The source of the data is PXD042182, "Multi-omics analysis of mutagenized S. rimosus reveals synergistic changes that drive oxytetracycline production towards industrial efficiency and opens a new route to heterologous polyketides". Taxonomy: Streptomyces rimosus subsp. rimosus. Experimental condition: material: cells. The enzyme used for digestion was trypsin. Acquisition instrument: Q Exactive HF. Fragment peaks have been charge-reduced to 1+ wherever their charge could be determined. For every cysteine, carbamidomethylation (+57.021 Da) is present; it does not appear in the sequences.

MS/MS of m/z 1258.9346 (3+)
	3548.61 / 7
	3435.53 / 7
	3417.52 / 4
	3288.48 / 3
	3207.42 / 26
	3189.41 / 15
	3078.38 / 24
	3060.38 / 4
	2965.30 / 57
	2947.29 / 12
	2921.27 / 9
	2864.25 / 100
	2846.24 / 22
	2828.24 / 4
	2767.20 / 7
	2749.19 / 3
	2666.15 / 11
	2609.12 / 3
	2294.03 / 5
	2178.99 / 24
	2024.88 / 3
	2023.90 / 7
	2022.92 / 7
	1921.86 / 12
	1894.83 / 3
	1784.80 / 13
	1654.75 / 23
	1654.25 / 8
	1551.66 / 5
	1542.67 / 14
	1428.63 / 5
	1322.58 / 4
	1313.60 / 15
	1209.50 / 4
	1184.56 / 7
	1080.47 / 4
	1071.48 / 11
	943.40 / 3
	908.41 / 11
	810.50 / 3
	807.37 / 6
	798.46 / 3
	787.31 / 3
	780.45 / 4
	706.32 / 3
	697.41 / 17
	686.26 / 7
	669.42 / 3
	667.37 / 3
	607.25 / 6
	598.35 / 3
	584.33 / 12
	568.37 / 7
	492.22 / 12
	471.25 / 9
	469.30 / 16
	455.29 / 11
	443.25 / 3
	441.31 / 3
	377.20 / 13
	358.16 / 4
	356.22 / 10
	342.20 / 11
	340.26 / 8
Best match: IILEVEITPTGGEEDGVTHEINDELYTTVDDAMR
Conf.: 99%
Elemental formula: C161H256N40O62S
Mass error: -0.3 ppm
Explained intensity: 84%
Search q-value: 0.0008
Taxon: Streptomyces rimosus
Assigned peaks: 377.20 y3 +AMR, 492.22 y4 +D, 607.25 y5 +D, 706.32 y6 +V, 807.37 y7 +T, 908.41 y8 +T, 1071.48 y9 +Y, 1184.56 y10 +L, 1313.60 y11 +E, 1428.63 y12 +D, 1542.67 y13 +N, 1784.80 y15 +EI, 1921.86 y16 +H, 2022.92 y17 +T, 2178.99 y19 +GV, 2294.03 y20 +D, 2609.12 y23 +GEE, 2666.15 y24 +G, 2767.20 y25 +T, 2864.25 y26 +P, 2965.30 y27 +T, 3078.38 y28 +I, 3207.42 y29 +E, 3435.53 y31 +EV, 3548.61 y32 +L, 340.26 b3 +IIL, 469.30 b4 +E, 568.37 b5 +V, 697.41 b6 +E, 810.50 b7 +I, 2749.19 y25-H2O, 2846.24 y26-H2O, 2947.29 y27-H2O, 3060.38 y28-H2O, 3189.41 y29-H2O, 3288.48 y30-H2O, 3417.52 y31-H2O, 441.31 a4, 669.42 a6, 342.20 internal-LEV, 356.22 internal-ILE, 358.16 internal-EVE, 443.25 internal-VEIT, 455.29 internal-ILEV, 471.25 internal-LEVE